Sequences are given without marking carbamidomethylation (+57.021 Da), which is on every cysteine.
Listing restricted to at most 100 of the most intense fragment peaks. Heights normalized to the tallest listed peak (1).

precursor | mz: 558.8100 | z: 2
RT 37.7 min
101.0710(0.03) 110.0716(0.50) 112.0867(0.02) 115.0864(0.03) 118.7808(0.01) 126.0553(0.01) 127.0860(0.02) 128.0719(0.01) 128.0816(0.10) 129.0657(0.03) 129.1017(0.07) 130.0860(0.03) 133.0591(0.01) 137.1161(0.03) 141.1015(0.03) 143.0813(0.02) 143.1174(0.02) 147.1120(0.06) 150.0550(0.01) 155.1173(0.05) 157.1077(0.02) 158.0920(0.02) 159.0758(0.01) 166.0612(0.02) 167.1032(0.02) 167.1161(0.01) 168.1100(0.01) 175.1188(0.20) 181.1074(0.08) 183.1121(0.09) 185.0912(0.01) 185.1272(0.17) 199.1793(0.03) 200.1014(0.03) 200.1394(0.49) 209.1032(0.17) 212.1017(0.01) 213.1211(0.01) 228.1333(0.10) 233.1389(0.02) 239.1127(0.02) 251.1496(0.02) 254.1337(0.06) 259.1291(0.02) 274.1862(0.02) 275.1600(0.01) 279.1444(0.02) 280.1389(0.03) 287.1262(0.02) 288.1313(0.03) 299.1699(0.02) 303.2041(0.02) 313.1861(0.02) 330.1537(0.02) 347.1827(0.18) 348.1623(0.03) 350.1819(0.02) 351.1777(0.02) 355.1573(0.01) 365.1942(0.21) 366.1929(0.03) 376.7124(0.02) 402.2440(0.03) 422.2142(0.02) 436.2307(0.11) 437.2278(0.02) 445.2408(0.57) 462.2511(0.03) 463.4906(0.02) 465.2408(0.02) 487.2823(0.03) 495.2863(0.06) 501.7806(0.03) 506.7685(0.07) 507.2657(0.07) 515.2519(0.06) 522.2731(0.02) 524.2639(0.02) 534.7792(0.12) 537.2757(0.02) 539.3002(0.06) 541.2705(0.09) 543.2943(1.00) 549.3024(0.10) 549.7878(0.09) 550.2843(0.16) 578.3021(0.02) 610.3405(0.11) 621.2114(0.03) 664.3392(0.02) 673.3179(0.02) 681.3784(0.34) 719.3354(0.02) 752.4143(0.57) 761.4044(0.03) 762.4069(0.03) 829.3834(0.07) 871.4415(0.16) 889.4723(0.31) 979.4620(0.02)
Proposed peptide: NIHAAAHQVR - 0.90
Modifications: none
Molecular formula: C47H77N19O13
Calculated mass: 1115.5948 Da
Error: +9.5 ppm
Explained intensity: 58%
Bond coverage: 9 of 9
Source protein: U3 small nucleolar RNA-associated protein 14 homolog A (UTP14A, Q9BVJ6)
Protein positions: 674-683
Species: Homo sapiens
Observed mass: 1115.605 Da
Residues the ladder does not order: none
Matched peaks: 175.1188 y1, 274.1862 y2, 402.2440 y3, 539.3002 y4, 610.3405 y5, 681.3784 y6, 752.4143 y7, 376.7124 y7^2, 889.4723 y8, 445.2408 y8^2, 501.7806 y9^2, 228.1333 b2, 365.1942 b3, 436.2307 b4, 507.2657 b5, 254.1337 b5^2, 578.3021 b6, 422.2142 b8^2, 157.1077 y1-18, 158.0920 y1-17, 522.2731 y4-17, 347.1827 b3-18, 348.1623 b3-17, 200.1394 a2, 550.2843 p-17^2, 115.0864 internal AA-28, 143.0813 internal AA, 181.1074 internal HA-28, 209.1032 internal HA, 251.1496 internal IH, 280.1389 internal HAA, 351.1777 internal HAAA, 101.0710 immonium Q, 110.0716 immonium H, 112.0867 immonium R-17

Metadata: Species: Homo sapiens. Sample conditions: material: formalin-fixed paraffin-embedded tumor tissue; clinical group: diffuse large B-cell lymphoma; mixed: patient tumor and super-SILAC cell line standard; extract: tryptic peptides, strong anion exchange fractionation. Proteins were digested with trypsin. The fragmentation method was HCD.